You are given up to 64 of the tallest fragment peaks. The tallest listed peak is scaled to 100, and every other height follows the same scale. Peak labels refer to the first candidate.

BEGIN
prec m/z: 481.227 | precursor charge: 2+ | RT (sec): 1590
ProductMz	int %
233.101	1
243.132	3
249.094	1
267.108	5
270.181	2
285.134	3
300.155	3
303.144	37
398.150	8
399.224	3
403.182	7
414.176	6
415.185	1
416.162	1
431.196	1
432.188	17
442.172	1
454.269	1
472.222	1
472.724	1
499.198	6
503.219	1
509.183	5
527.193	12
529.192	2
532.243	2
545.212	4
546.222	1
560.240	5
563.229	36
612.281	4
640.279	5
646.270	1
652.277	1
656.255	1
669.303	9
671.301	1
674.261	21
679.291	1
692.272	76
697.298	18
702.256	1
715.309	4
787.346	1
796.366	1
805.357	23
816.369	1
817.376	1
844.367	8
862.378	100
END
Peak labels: int. IE at 243.132, int. EH at 267.108, b3 at 270.181, y2-H2O at 285.134, int. GIE at 300.155, y2 at 303.144, int. MEH at 398.150, b4 at 399.224, y6++ at 403.182, y3-H2O at 414.176, int. GIEM at 431.196, y3 at 432.188, p-H2O++ at 472.222, int. IEME at 503.219, int. EMEH at 527.193, y4 at 563.229, y5-H2O at 674.261, y5 at 692.272, y6-H2O at 787.346, b7 at 796.366, y6 at 805.357, y7-H2O at 844.367, y7 at 862.378
Likeliest peptide: VGIEMEHF - 0.99
Formula: C43H64N10O13S
Monoisotopic mass: 960.4375 Da
Matched intensity: 82%
Backbone bonds with an ion: 7 of 7
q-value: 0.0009
Protein match: Tyrosine aminotransferase (Tat, Q8QZR1)
Organism: Mus musculus
Neutral mass: 960.439 Da

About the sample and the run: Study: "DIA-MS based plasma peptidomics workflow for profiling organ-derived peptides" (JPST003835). The sample material stems from Mus musculus. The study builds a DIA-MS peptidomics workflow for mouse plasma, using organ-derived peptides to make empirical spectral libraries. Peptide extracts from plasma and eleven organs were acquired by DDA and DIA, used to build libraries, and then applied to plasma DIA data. Experimental condition: material: plasma; extract: endogenous peptide extract. Measurement was carried out with no protease digestion. Source instrument: timsTOF HT.